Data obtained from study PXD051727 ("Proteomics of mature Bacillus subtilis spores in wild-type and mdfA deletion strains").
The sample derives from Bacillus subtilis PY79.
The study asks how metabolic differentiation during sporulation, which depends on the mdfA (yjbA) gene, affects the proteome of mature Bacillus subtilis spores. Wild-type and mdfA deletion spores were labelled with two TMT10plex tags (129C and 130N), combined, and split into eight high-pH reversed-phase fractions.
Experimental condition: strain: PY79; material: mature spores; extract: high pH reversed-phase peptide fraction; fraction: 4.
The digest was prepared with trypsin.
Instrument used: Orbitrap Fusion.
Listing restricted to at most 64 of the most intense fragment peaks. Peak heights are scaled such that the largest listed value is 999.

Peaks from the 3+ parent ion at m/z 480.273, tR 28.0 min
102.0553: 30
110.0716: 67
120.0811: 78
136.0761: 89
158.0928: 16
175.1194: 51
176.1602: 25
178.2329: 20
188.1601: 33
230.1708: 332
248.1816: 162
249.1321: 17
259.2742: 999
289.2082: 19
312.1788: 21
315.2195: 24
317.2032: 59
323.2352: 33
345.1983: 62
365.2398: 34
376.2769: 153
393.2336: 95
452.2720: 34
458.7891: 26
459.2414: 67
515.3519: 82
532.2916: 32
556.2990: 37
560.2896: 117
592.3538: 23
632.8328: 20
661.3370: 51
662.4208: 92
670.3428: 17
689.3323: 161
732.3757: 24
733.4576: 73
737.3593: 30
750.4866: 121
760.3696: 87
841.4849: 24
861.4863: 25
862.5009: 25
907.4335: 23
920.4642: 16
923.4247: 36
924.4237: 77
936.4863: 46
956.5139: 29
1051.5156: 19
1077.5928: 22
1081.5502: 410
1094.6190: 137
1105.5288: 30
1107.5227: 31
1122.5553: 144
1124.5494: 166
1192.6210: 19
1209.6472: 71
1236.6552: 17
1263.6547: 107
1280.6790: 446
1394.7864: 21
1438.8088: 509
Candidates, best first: {"[TMT6plex]-DNTEAFRK[TMT6plex]": "99%"}
PTMs: a TMT 6/10/11-plex tag on the N-terminus and a TMT 6/10/11-plex tag on K8
Formula: C57[13C]8H105N15[15N]2O19
Calculated monoisotopic mass: 1437.7982 Da
Share of listed intensity explained: 39%
Bond coverage: 7 of 7
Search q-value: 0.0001
Source protein: Putative phage-related protein YobO (yobO, O34433)
Species: Bacillus subtilis
Neutral mass: 1437.797 Da
Order not fixed by the main ion series: none
Peak assignments:
102.0553	E immonium
120.0811	F immonium
230.1708	tag ion
317.2032	a1
345.1983	b1
376.2769	y1
459.2414	b2
515.3519	y2-NH3
532.2916	a3
560.2896	b3
661.3370	a4
662.4208	y3-NH3
689.3323	b4
732.3757	a5
733.4576	y4-NH3
750.4866	y4
760.3696	b5
862.5009	y5-NH3
907.4335	b6
1077.5928	y7-NH3
1094.6190	y7
1438.8088	precursor